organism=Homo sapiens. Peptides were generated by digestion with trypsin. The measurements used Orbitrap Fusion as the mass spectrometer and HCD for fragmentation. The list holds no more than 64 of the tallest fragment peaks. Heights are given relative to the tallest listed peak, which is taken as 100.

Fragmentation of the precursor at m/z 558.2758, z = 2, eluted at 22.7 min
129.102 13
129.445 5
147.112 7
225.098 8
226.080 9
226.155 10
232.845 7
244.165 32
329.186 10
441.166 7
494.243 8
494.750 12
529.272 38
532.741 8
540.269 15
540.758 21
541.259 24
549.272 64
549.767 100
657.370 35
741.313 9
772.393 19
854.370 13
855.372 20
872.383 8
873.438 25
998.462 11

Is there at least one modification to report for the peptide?
Negative.

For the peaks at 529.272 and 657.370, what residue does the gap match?
A difference of 128.098 is observed; it matches lysine (K), residue mass 128.095.

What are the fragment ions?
{"y(1)+ +K": 147.112, "y(2)+ +P": 244.165, "y(5)+ +GNN": 529.272, "y(6)+ +K": 657.370, "y(6)++": 329.186, "y(7)+ +D": 772.393, "y(8)+ +T": 873.438, "y(9)++ +N": 494.243, "b(8)+": 872.383, "y(1)-H2O+": 129.102, "y(2)-H2O+": 226.155, "b(2)-H2O+": 225.098, "b(2)-NH3+": 226.080, "b(4)-H2O+": 441.166, "b(7)-NH3+": 741.313, "b(8)-H2O+": 854.370, "precursor-H2O++": 549.272, "precursor-NH3++": 549.767}

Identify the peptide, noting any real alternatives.
* QNTDKGNNPK [99%]

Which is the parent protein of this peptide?
Pre-mRNA-processing-splicing factor 8 (PRPF8, Q6P2Q9), residues 2240 to 2249.